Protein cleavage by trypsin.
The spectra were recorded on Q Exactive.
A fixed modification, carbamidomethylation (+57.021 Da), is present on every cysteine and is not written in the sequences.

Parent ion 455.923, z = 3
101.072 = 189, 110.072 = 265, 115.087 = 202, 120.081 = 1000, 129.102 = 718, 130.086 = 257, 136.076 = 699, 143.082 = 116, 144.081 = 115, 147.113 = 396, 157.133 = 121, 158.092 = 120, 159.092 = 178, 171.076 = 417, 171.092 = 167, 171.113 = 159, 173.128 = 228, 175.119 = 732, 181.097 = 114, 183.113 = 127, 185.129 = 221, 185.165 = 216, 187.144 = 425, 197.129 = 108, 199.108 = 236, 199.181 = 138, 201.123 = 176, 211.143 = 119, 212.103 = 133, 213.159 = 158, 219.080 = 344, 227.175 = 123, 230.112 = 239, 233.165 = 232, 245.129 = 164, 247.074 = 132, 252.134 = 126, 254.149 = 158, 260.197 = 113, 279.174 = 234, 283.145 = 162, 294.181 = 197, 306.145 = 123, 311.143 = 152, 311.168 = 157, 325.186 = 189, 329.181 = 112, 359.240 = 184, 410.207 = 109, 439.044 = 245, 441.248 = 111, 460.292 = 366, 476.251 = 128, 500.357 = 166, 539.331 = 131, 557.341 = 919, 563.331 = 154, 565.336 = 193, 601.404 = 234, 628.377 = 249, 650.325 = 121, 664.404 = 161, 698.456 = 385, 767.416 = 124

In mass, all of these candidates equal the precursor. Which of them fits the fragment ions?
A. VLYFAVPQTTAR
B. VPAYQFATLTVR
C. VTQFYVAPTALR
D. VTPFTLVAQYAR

C
Count of matched b and y ions: 2 for A, 2 for B, 9 for C and 2 for D.

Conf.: high
Peak annotations:
y1 175.12
y3 359.24
y4 460.29
y5 557.34
y5²⁺ 279.17
y6 628.38
b2 201.12
b3 329.18
b4 476.25
y1-NH3 158.09
y5-H2O 539.33
b2-H2O 183.11
b3-H2O 311.17
a2 173.13
int. FYV 410.21
imm(Q) 101.07
imm(F) 120.08
imm(Y) 136.08